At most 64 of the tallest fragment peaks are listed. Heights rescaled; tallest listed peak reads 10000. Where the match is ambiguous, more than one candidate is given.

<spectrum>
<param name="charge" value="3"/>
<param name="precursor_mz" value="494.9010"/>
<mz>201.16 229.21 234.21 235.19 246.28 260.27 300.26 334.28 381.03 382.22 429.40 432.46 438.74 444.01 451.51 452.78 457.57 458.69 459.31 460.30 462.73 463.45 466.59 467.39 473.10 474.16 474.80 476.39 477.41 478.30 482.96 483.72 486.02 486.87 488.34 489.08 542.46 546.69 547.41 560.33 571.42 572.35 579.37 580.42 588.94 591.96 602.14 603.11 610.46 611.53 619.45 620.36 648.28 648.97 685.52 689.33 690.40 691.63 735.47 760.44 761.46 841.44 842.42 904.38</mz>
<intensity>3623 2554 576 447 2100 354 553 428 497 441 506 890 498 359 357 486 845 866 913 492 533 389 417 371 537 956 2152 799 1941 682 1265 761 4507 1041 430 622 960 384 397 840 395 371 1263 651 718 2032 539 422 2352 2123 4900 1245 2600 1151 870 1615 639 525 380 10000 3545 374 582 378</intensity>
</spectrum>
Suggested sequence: C[Carbamidomethyl]TENDKGVFADVK [very strong]
Explained intensity: 21% | Taxon: Magallana gigas | Neutral mass: 1481.681 Da | Order not fixed by the main ion series: C1-K6, G7-V8, F9-D11, V12-K13
Fragment matches:
* 229.21 = y2-NH3
* 234.21 = a2
* 246.28 = y2
* 432.46 = y4 or y8++
* 452.78 = b8++
* 579.37 = y5
* 610.46 = b11-H2O++
* 619.45 = b11++
* 735.47 = y7
* 904.38 = b8

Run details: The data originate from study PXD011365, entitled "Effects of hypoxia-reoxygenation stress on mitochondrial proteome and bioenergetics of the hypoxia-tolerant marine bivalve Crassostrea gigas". Organism(s): Magallana gigas. Sample conditions: material: gill mitochondria; extract: phosphoprotein-enriched mitochondrial proteins. Protease: trypsin. MS2 resolution: low (0.5 m/z tolerance).